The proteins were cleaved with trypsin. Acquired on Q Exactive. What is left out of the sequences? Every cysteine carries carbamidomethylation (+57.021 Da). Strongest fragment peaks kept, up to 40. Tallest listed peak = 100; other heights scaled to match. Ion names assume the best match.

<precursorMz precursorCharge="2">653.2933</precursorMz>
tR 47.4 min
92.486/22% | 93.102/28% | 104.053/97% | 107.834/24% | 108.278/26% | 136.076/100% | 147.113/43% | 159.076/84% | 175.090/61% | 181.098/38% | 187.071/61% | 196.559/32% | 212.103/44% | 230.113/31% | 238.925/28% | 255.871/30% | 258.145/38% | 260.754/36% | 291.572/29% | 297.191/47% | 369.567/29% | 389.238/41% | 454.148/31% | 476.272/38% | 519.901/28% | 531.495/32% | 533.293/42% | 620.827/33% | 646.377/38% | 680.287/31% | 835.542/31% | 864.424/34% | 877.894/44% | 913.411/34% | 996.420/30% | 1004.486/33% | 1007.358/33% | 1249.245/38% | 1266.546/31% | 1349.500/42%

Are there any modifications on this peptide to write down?
No modification to report.

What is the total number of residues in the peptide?
The peptide has 13 residues.

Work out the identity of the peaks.
147.11 y1 | 159.08 a2 | 187.07 b2 | 258.15 y2-H2O | 389.24 y3 | 476.27 y4 | 533.29 y5 | 646.38 y6 | 1004.49 y10

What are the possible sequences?
GEDGDADLGSLEK (near certain)

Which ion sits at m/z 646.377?
mz=646.377; ion=y6; description=the last 6 residues (LGSLEK), charge 1+

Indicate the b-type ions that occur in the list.
b2.

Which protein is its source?
Signal recognition particle receptor subunit beta (srprb, A0A671VLV8), residues 362 to 374.